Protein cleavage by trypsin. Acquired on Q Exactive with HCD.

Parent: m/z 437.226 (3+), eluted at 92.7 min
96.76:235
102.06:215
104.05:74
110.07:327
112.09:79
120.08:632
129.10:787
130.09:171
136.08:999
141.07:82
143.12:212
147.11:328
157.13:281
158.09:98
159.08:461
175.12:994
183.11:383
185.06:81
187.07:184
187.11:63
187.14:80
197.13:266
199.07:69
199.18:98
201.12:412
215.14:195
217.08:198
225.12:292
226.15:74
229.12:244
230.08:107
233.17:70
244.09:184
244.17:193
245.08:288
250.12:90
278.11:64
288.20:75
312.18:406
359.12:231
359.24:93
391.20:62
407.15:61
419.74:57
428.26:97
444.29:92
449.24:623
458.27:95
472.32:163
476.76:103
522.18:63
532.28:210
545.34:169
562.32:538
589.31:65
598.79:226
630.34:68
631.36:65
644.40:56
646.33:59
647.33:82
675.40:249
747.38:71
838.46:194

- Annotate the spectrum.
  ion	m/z
y1 +R	175.12
y2 +H	312.18
y3 +H	449.24
y3^2+	225.12
y4 +L	562.32
y5 +L	675.40
y6 +Y	838.46
y6^2+	419.74
y7^2+ +N	476.76
y9^2+ +DE	598.79
b2 +LD	229.12
y1-NH3	158.09
y8-H2O^2+	532.28
a2	201.12
internal-DE-CO	217.08
internal-EN	244.09
internal-DE	245.08
internal-NY-CO	250.12
internal-NY	278.11
internal-DEN	359.12
internal-NYL	391.20
internal-ENY	407.15
internal-DENY	522.18
immonium E	102.06
immonium H	110.07
immonium R-NH3	112.09
immonium Y	136.08

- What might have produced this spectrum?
  #1 LDENYLLHHR | high

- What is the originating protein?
  Calpain catalytic domain-containing protein (TRIADDRAFT_21543, B3RNL8, Trichoplax adhaerens), residues 421 to 430.

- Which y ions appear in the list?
  y1, y2, y3, y4, y5, y6, y7 and y9.

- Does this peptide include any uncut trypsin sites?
  No missed cleavages.

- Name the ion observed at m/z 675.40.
  Ion y5 is the peak at m/z 675.40: the last 5 residues (LLHHR), charge 1+.